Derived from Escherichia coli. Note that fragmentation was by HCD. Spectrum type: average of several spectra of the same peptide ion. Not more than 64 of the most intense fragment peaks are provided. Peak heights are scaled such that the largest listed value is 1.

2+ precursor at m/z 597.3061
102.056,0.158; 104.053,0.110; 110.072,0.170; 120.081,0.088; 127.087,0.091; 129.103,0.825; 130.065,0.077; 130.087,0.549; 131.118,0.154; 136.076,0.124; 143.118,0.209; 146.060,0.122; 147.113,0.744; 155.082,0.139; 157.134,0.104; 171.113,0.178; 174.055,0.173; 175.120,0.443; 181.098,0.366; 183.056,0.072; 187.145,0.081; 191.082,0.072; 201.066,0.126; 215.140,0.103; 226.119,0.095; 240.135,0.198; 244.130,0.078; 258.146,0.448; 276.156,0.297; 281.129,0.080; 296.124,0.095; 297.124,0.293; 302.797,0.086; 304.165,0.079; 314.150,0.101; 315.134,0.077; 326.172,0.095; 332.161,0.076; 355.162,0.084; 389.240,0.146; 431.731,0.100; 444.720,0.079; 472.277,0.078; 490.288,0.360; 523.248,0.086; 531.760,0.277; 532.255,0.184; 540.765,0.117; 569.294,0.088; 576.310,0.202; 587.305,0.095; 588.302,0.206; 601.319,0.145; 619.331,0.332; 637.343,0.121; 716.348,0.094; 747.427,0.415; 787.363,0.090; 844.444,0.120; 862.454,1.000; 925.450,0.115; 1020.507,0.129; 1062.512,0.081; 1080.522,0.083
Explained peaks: y1+ (147.113), y2+ (276.156), y3+ (389.240), y4+ (490.288), y5+ (619.331), y6+ (747.427), y7+ (862.454), y7++ (431.731), y8+ (1080.522), y8++ (540.765), b2+ (332.161), y1-H2O+ (129.103), y1-NH3+ (130.087), y2-H2O+ (258.146), y4-H2O+ (472.277), y5-H2O+ (601.319), y7-H2O+ (844.444), y8-H2O+ (1062.512), y8-H2O++ (531.760), y8-NH3++ (532.255), b2-H2O+ (314.150), b6-H2O+ (787.363), a2+ (304.165), prec-H2O++ (588.302), internal TL-CO (187.145), internal TL (215.140), internal DK (244.130), E immonium (102.056)
Likeliest peptide: LW(diox)DKETLEK
Estimated confidence: 99%
Elemental formula: C53H84N12O19 | Stretches of unproven order: none